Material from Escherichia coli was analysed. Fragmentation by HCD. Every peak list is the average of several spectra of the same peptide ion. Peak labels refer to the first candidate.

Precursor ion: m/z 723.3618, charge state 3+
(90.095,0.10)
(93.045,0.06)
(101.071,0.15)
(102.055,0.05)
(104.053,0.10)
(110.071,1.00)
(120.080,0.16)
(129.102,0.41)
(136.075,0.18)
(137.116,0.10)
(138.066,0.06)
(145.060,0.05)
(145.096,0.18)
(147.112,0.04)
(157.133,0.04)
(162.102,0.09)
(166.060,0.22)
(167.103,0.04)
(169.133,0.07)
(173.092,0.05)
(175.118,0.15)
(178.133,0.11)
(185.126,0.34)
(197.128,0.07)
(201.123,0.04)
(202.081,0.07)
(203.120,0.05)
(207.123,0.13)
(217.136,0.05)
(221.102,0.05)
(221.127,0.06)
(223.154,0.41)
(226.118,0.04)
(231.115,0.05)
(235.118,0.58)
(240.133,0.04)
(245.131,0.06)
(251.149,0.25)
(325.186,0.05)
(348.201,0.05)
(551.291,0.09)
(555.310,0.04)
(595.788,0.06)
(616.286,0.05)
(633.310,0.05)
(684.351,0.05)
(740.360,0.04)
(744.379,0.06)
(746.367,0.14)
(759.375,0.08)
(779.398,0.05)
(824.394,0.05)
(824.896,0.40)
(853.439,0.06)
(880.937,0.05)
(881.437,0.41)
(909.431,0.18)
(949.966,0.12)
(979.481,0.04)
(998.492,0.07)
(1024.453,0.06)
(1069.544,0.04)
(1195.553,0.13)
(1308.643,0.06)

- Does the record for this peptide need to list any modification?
  Yes. On the peptide: a heavy SILAC label on R10 and a heavy SILAC label on R18.

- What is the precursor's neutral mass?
  Neutral mass = 3 × (m/z − 1.00728) = 2167.064 Da.

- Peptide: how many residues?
  The peptide has 18 residues.

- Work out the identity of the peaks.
  immonium E 102.06; immonium M 104.05; immonium H 110.07; immonium Y 136.08; a2 145.10; b2 173.09; y1 185.13; int(MV-CO) 203.12; int(PH-CO) 207.12; int(IM-CO) 217.14; int(HI-CO) 223.15; int(MV) 231.12; int(PH) 235.12; int(IM) 245.13; int(HI) 251.15; int(PHI) 348.20; y9^2+ 595.79; b6-H2O 633.31; y6 746.37; y12^2+ 759.38; y13^2+ 824.90; y14^2+ 881.44; y7 909.43; y15^2+ 949.97; y16^2+ 998.49; y8 1024.45

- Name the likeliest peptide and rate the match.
  TAPHIMVVER[Label:13C(6)15N(4)]DYPATYER[Label:13C(6)15N(4)]
Conf.: 0.99
Alternatives: -

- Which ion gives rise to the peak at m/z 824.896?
  The peak at m/z 824.896 is y13^2+: the last 13 residues (MVVERDYPATYER), charge 2+.